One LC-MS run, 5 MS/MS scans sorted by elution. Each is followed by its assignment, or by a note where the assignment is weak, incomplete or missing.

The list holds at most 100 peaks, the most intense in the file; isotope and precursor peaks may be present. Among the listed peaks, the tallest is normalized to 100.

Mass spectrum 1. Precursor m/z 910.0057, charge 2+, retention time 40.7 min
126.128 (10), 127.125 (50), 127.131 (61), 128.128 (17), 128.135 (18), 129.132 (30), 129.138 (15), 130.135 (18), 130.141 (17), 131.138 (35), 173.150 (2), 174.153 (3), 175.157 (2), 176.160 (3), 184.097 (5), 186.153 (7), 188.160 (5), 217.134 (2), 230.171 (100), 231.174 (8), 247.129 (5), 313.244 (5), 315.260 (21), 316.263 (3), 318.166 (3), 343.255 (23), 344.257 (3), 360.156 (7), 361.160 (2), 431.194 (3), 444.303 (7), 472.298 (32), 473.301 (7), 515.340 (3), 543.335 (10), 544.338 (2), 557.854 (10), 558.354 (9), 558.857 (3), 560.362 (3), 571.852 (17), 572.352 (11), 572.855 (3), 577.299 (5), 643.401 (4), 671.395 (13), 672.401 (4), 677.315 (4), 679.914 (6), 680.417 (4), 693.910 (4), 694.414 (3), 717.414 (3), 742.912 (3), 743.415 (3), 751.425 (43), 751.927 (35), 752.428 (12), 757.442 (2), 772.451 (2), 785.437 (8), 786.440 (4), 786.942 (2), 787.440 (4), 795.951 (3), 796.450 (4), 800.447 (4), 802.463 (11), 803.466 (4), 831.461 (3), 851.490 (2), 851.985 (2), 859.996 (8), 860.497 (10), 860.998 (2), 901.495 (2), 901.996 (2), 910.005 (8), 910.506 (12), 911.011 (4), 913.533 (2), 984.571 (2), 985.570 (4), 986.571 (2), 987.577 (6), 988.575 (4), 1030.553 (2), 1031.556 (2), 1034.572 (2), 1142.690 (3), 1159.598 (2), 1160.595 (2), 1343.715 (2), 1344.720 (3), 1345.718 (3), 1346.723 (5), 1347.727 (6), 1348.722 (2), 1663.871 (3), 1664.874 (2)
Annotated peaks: 1034.57 y6 | 343.26 b1 | 472.30 b2 | 543.34 b3 | 671.40 b4 | 785.44 b5 | 315.26 a1 | 444.30 a2 | 515.34 a3 | 643.40 a4 | 757.44 a5 | 901.50 p-NH3²⁺ | 910.01 p²⁺ | 360.16 internal-PFD | 431.19 internal-PFDA | 230.17 cleaved tag | 126.13 reporter | 127.13 reporter | 127.13 reporter | 128.13 reporter | 128.14 reporter | 129.13 reporter | 129.14 reporter | 130.14 reporter | 130.14 reporter | 131.14 reporter | 231.17 cleaved tag M+1 | 316.26 a1 M+1 | 344.26 b1 M+1 | 361.16 internal-PFD M+1 | 473.30 b2 M+1 | 544.34 b3 M+1 | 672.40 b4 M+1 | 786.44 b5 M+1 | 787.44 b5 M+2 | 902.00 p-NH3²⁺ M+1 | 910.51 p²⁺ M+1 | 911.01 p²⁺ M+2
Best match: [TMT6plex]-IEAQNK[Succinyl]PFDAK[TMT6plex]
Match confidence: weak, 50%
Runners-up: n/a

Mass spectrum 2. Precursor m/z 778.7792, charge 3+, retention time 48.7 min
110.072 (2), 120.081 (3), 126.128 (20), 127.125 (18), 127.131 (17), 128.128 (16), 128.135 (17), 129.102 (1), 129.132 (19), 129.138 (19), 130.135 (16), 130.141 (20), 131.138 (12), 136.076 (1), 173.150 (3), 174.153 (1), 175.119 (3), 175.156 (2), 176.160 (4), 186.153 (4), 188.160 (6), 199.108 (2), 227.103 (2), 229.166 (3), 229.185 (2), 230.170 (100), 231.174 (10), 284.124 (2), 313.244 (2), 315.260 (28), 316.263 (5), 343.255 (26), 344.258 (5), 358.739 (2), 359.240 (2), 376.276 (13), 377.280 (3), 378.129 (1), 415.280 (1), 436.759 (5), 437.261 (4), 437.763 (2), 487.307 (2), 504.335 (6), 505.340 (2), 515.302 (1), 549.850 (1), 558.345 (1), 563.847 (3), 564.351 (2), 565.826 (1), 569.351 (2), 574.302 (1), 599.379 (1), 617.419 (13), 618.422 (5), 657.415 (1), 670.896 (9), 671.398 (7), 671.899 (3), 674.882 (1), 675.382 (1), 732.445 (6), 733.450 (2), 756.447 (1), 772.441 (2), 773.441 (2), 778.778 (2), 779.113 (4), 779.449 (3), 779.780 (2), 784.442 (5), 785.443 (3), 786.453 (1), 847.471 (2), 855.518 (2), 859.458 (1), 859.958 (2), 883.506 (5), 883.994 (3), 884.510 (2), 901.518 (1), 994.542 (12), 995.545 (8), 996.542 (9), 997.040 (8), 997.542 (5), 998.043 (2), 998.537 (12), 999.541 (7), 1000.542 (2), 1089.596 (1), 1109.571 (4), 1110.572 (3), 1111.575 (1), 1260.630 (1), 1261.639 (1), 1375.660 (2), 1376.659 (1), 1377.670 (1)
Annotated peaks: 376.28 y1 | 504.34 y2 | 617.42 y3 | 732.45 y4 | 847.47 y5 | 994.54 y6 | 1109.57 y7 | 996.54 y13²⁺ | 343.26 b1 | 569.35 b3 | 563.85 b6²⁺ | 670.90 b8²⁺ | 859.46 b11²⁺ | 487.31 y2-NH3 | 315.26 a1 | 778.78 p³⁺ | 199.11 internal-PE-CO | 227.10 internal-PE | 284.12 internal-PEG | 378.13 internal-DFD | 558.35 internal-GE[Methyl]K[TMT6plex] | 657.42 internal-GE[Methyl]K[TMT6plex]V | 784.44 internal-PEGE[Methyl]K[TMT6plex] | 883.51 internal-PEGE[Methyl]K[TMT6plex]V | 120.08 imm(F) | 230.17 cleaved tag | 126.13 reporter | 127.13 reporter | 127.13 reporter | 128.13 reporter | 128.14 reporter | 129.13 reporter | 129.14 reporter | 130.14 reporter | 130.14 reporter | 131.14 reporter | 231.17 cleaved tag M+1 | 316.26 a1 M+1 | 344.26 b1 M+1 | 377.28 y1 M+1 | 505.34 y2 M+1 | 564.35 b6²⁺ M+1 | 618.42 y3 M+1 | 671.40 b8²⁺ M+1 | 671.90 b8²⁺ M+2 | 733.45 y4 M+1 | 779.11 p³⁺ M+1 | 779.45 p³⁺ M+2 | 779.78 p³⁺ M+3 | 785.44 internal-PEGE[Methyl]K[TMT6plex] M+1 | 786.45 internal-PEGE[Methyl]K[TMT6plex] M+2 | 859.96 b11²⁺ M+1 | 884.51 internal-PEGE[Methyl]K[TMT6plex]V M+1 | 995.55 y6 M+1 | 997.04 y13²⁺ M+1 | 997.54 y13²⁺ M+2 | 998.04 y13²⁺ M+3 | 1110.57 y7 M+1 | 1111.58 y7 M+2
Best match: [TMT6plex]-IPEGE[Methyl]K[TMT6plex]VDFDDIQK[TMT6plex]
Match confidence: strong, 85%
Runners-up: n/a
From protein: Troponin T, fast skeletal muscle (Tnnt3, Q9QZ47); Location: 62-75; Order not shown by the fragments: P2-E3, G4-K6

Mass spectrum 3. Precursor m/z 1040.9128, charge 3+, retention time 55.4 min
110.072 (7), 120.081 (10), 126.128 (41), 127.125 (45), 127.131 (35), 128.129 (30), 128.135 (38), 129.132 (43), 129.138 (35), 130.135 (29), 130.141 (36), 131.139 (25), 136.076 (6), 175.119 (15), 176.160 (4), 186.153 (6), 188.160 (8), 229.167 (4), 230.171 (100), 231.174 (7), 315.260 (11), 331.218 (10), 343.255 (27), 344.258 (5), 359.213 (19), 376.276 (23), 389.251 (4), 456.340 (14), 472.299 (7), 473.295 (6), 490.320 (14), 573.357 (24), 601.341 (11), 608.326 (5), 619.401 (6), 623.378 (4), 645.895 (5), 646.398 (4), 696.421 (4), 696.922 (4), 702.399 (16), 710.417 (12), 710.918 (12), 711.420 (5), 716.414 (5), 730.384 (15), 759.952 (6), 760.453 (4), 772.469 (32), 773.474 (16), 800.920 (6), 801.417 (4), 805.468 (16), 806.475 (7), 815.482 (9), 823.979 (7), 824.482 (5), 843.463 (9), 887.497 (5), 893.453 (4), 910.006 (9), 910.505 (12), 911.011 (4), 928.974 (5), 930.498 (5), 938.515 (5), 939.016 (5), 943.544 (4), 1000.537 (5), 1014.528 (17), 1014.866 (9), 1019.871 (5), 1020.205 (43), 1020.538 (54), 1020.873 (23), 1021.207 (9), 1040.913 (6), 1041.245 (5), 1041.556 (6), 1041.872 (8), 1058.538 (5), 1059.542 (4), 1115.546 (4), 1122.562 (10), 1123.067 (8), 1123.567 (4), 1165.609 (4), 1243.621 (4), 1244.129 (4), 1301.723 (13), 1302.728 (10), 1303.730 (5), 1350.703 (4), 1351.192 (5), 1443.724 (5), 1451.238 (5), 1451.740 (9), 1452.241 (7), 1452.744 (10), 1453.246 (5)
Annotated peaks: 175.12 y1 | 389.25 y3 | 772.47 y7 | 887.50 y8 | 1301.72 y12 | 343.26 b1 | 456.34 b2 | 619.40 b3 | 805.47 b5 | 645.90 b7²⁺ | 710.42 b8²⁺ | 759.95 b9²⁺ | 823.98 b10²⁺ | 910.01 b12²⁺ | 938.52 b13²⁺ | 573.36 b6-NH3²⁺ | 315.26 a1 | 120.08 imm(F) | 136.08 imm(Y) | 230.17 cleaved tag | 126.13 reporter | 127.13 reporter | 127.13 reporter | 128.13 reporter | 128.14 reporter | 129.13 reporter | 129.14 reporter | 130.14 reporter | 130.14 reporter | 131.14 reporter | 231.17 cleaved tag M+1 | 344.26 b1 M+1 | 646.40 b7²⁺ M+1 | 710.92 b8²⁺ M+1 | 711.42 b8²⁺ M+2 | 760.45 b9²⁺ M+1 | 773.47 y7 M+1 | 806.48 b5 M+1 | 824.48 b10²⁺ M+1 | 910.51 b12²⁺ M+1 | 911.01 b12²⁺ M+2 | 939.02 b13²⁺ M+1 | 1302.73 y12 M+1 | 1303.73 y12 M+2
Best match: [TMT6plex]-LIYADK[TMT6plex]QEVQGDGPFLDGINVTIR selected as M+1
Match confidence: very strong, 99%
Runners-up: n/a
From protein: Ubiquitin-protein ligase E3C (Ube3c, Q80U95); Location: 705-728; Order not shown by the fragments: A4-D5, K6-Q7, G11-D12, P14-L16, G18-V21, T22-I23

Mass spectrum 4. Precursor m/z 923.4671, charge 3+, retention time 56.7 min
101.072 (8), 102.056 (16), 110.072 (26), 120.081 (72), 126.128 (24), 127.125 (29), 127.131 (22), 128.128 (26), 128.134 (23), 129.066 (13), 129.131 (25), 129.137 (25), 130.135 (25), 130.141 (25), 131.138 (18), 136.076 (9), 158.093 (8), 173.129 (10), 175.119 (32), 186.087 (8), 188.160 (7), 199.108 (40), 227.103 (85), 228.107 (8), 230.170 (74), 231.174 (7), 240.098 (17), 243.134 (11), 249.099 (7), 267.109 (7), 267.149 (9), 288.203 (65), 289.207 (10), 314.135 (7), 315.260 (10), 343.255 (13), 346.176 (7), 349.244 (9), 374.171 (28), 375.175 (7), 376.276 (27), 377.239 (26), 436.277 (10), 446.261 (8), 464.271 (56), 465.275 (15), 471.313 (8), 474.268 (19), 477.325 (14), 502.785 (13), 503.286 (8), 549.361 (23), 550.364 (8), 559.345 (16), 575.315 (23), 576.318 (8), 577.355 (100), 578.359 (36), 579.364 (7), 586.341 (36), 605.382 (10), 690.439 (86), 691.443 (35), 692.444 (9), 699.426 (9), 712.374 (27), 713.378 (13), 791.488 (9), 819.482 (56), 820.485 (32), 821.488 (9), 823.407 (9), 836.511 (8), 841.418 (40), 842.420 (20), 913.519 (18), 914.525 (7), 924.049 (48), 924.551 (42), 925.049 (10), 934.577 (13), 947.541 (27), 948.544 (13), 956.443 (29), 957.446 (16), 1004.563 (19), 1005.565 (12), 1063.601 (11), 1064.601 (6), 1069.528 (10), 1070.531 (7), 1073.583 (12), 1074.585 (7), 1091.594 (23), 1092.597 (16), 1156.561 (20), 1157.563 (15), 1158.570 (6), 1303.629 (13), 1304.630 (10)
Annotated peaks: 175.12 y1 | 288.20 y2 | 474.27 y4 | 575.32 y5 | 712.37 y6 | 841.42 y7 | 956.44 y8 | 1069.53 y9 | 1156.56 y10 | 1303.63 y11 | 377.24 b1 | 464.27 b2 | 577.36 b3 | 690.44 b4 | 819.48 b5 | 947.54 b6 | 1004.56 b7 | 1091.59 b8 | 158.09 y1-NH3 | 823.41 y7-H2O | 446.26 b2-H2O | 559.35 b3-H2O | 1073.58 b8-H2O | 349.24 a1 | 436.28 a2 | 549.36 a3 | 791.49 a5 | 1063.60 a8 | 186.09 internal-QG | 199.11 internal-PE-CO | 227.10 internal-PE | 243.13 internal-LE | 249.10 internal-EH-H2O | 267.11 internal-EH | 314.14 internal-SPE | 374.17 internal-PEF | 101.07 imm(Q) | 102.06 imm(E) | 110.07 imm(H) | 120.08 imm(F) | 230.17 cleaved tag | 126.13 reporter | 127.13 reporter | 127.13 reporter | 128.13 reporter | 128.13 reporter | 129.13 reporter | 129.14 reporter | 130.14 reporter | 130.14 reporter | 131.14 reporter | 228.11 internal-PE M+1 | 231.17 cleaved tag M+1 | 289.21 y2 M+1 | 375.18 internal-PEF M+1 | 465.28 b2 M+1 | 550.36 a3 M+1 | 576.32 y5 M+1 | 578.36 b3 M+1 | 579.36 b3 M+2 | 691.44 b4 M+1 | 692.44 b4 M+2 | 713.38 y6 M+1 | 820.49 b5 M+1 | 821.49 b5 M+2 | 842.42 y7 M+1 | 948.54 b6 M+1 | 957.45 y8 M+1 | 1005.57 b7 M+1 | 1064.60 a8 M+1 | 1070.53 y9 M+1 | 1074.59 b8-H2O M+1 | 1092.60 b8 M+1 | 1157.56 y10 M+1 | 1158.57 y10 M+2 | 1304.63 y11 M+1
Best match: [TMT6plex]-FSILEQGSPEFFSIDEHTGEIR selected as M+1
Match confidence: very strong, 99%
Runners-up: n/a
From protein: Cadherin-15 (Cdh15, P33146); Location: 190-211; Order not shown by the fragments: P9-F11, G19-E20

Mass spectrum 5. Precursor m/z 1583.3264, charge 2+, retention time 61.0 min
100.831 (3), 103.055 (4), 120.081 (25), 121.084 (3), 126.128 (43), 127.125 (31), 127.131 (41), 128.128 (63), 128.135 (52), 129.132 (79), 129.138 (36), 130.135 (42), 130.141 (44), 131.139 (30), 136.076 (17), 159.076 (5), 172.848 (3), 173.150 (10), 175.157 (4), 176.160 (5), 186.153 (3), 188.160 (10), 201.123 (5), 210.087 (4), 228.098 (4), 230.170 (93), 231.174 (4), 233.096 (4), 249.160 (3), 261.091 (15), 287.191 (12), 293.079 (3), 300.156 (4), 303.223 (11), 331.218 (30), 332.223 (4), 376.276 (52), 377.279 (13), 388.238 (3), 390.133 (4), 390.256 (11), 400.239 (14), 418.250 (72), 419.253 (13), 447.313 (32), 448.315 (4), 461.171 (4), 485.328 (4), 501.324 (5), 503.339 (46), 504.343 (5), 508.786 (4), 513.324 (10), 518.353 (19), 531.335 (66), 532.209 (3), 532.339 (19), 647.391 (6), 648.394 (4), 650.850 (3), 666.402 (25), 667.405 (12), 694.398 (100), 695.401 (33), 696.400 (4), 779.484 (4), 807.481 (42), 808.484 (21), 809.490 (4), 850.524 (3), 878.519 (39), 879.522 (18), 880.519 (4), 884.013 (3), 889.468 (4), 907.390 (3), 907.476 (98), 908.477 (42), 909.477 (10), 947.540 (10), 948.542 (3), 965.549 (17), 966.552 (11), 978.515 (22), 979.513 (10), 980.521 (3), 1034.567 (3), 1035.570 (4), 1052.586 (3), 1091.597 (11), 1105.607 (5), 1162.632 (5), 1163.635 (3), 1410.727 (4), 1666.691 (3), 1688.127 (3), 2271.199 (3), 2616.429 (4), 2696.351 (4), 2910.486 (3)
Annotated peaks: 376.28 y1 | 447.31 y2 | 518.35 y3 | 647.39 y4 | 907.48 y6 | 978.52 y7 | 1091.60 y8 | 1162.63 y9 | 331.22 b1 | 418.25 b2 | 531.34 b3 | 694.40 b4 | 807.48 b5 | 878.52 b6 | 965.55 b7 | 1052.59 b8 | 1410.73 b12 | 501.32 y3-NH3 | 889.47 y6-H2O | 400.24 b2-H2O | 513.32 b3-H2O | 947.54 b7-H2O | 1034.57 b8-H2O | 1105.61 b9-H2O | 303.22 a1 | 390.26 a2 | 503.34 a3 | 666.40 a4 | 779.48 a5 | 850.52 a6 | 159.08 internal-AS | 201.12 internal-SL | 233.10 internal-PM[Dioxidation]-CO | 261.09 internal-PM[Dioxidation] | 293.08 internal-M[Dioxidation]E | 300.16 internal-ADI | 390.13 internal-PM[Dioxidation]E | 461.17 internal-APM[Dioxidation]E | 532.21 internal-PM[Dioxidation]EAA | 120.08 imm(F) | 136.08 imm(Y) | 230.17 cleaved tag | 126.13 reporter | 127.13 reporter | 127.13 reporter | 128.13 reporter | 128.14 reporter | 129.13 reporter | 129.14 reporter | 130.14 reporter | 130.14 reporter | 131.14 reporter | 121.08 imm(F) M+1 | 231.17 cleaved tag M+1 | 332.22 b1 M+1 | 377.28 y1 M+1 | 419.25 b2 M+1 | 448.32 y2 M+1 | 504.34 a3 M+1 | 532.34 b3 M+1 | 648.39 y4 M+1 | 667.41 a4 M+1 | 695.40 b4 M+1 | 696.40 b4 M+2 | 808.48 b5 M+1 | 809.49 b5 M+2 | 879.52 b6 M+1 | 880.52 b6 M+2 | 908.48 y6 M+1 | 909.48 y6 M+2 | 948.54 b7-H2O M+1 | 966.55 b7 M+1 | 979.51 y7 M+1 | 980.52 y7 M+2 | 1163.64 y9 M+1
Best match: [TMT6plex]-TSLYLASSASAEFFADIALAPM[Dioxidation]EAAK[TMT6plex]
Match confidence: strong, 85%
Runners-up: n/a
From protein: Solute carrier family 25 member 3 (Slc25a3, Q8VEM8); Location: 157-182; Order not shown by the fragments: A9-E12, F13-I17, P21-M22

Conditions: Sample organism: Mus musculus. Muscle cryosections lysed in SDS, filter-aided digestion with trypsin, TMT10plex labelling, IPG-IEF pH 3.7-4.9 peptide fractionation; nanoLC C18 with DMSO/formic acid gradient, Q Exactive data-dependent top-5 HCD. Sample conditions: strain: C57BL/6 background; material: tibialis anterior muscle; health: mixed: healthy and Duchenne muscular dystrophy models; multiplexed genotypes: wild type, mdx, mdx52 (3 mice each); fraction: IEF fraction 29. The proteins were cleaved with trypsin. Precursors were fragmented using HCD; instrument: Q Exactive.